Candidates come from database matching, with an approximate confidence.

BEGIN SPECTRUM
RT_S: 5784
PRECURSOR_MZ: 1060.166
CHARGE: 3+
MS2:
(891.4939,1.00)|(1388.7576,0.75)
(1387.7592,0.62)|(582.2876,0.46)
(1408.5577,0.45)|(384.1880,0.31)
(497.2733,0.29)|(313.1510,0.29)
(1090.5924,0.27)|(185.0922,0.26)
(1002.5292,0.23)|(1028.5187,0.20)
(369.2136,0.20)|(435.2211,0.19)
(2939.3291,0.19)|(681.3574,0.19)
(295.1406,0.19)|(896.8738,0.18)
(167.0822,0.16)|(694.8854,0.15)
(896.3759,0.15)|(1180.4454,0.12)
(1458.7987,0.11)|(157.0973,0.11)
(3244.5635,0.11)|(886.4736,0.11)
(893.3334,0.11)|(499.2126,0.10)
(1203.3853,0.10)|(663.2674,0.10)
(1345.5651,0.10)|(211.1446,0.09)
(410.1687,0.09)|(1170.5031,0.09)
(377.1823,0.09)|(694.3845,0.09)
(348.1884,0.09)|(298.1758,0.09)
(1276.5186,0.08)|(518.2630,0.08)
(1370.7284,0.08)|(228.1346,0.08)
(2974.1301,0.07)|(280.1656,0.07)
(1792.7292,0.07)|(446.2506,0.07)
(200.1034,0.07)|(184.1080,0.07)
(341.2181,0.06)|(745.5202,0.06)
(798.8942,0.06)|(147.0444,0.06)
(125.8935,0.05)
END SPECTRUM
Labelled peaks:
348.19 y3 +NSK
435.22 y4 +S
582.29 y5 +F
681.36 y6 +V
891.49 y8 +PL
446.25 y8^2
1090.59 y10 +AQ
1387.76 y13 +PSL
694.38 y13^2
1458.80 y14 +A
663.27 b6
1180.45 b11
1408.56 b13 +LD
1002.53 y9-NH3
1370.73 y13-NH3
157.10 internal PS-CO
167.08 internal PS-H2O
185.09 internal PS
200.10 internal QA
211.14 internal PL
228.13 internal NL
280.17 internal PSL-H2O
295.14 internal PSQ-H2O
298.18 internal PSL
313.15 internal PSQ
369.21 internal APSL
384.19 internal PSQA
497.27 internal PSLAQ
1388.76 y13 13C
Peptide call: TPSTM[Oxidation]ENDSSNLDPSQAPSLAQPLVFSNSK (90%)
Modified residues: oxidation on M5
Molecular formula: C133H212N36O52S
Theoretical neutral mass: 3177.4772 Da
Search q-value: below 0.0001
From protein: Ubiquitin-associated protein 2-like (UBAP2L, Q14157)
Precursor neutral mass: 3177.476 Da

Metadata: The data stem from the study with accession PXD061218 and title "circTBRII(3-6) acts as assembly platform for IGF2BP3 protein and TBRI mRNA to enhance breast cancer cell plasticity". This sample is of Homo sapiens origin. RNA pull-down with biotinylated probes and streptavidin beads from MDA-MB-231 lysate; on-bead trypsin digestion; nano C18 LC-MS/MS (120 min gradient) on Orbitrap Exploris 480, data-dependent top 20 HCD. Sample conditions: strain: MDA-MB-231; material: cell lysate; extract: RNA pull-down with biotinylated antisense probe, on-bead tryptic digest. The peptides come from proteins digested with trypsin. MS2 spectra: HCD, acquired on Orbitrap Exploris 480.